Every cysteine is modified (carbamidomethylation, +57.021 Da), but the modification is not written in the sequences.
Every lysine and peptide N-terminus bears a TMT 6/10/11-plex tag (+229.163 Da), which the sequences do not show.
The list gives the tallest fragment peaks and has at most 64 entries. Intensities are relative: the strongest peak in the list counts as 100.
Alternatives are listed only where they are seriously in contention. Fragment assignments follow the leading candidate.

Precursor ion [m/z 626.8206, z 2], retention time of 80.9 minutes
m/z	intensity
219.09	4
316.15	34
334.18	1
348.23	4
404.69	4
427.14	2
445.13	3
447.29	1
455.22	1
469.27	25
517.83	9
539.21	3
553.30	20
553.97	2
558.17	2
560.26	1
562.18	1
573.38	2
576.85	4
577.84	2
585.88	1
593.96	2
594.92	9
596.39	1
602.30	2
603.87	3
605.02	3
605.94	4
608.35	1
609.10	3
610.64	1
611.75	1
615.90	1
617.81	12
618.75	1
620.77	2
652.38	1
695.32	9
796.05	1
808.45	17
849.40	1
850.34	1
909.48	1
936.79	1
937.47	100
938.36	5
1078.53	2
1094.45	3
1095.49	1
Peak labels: y2 +AE = 219.09, y3 +P = 316.15, y4 +E = 445.13, b5 = 808.45, b5^2 = 404.69, b6 +E = 937.47, b6^2 = 469.27, b7^2 +P = 517.83, b8^2 +A = 553.30, y6 or b4 = 695.32, prec-H2O^2 = 617.81, b6 M+1 = 938.36
Best match: AQEHLEPAE, confident
Molecular formula: C51[13C]4H86N13[15N]O19
Monoisotopic mass: 1251.6298 Da
Explained intensity: 77%
From protein: Ubiquinone biosynthesis O-methyltransferase, mitochondrial (Coq3, Q63159)
Neutral mass: 1251.627 Da
Cleavage: one end was not made by the enzyme
Order not fixed by the main ion series: A1-L5

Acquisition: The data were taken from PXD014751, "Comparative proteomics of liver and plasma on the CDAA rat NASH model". Biological source: Rattus norvegicus. Sample conditions: strain: Han Wistar (RjHan:WI); time: 12 weeks on diet; diet: CDAA and CSAA animals mixed in one TMT plex. The digesting enzyme was trypsin. Acquisition details: instrument Orbitrap Fusion Lumos, fragmentation CID. The fragment scans are low resolution (about ±0.5 m/z).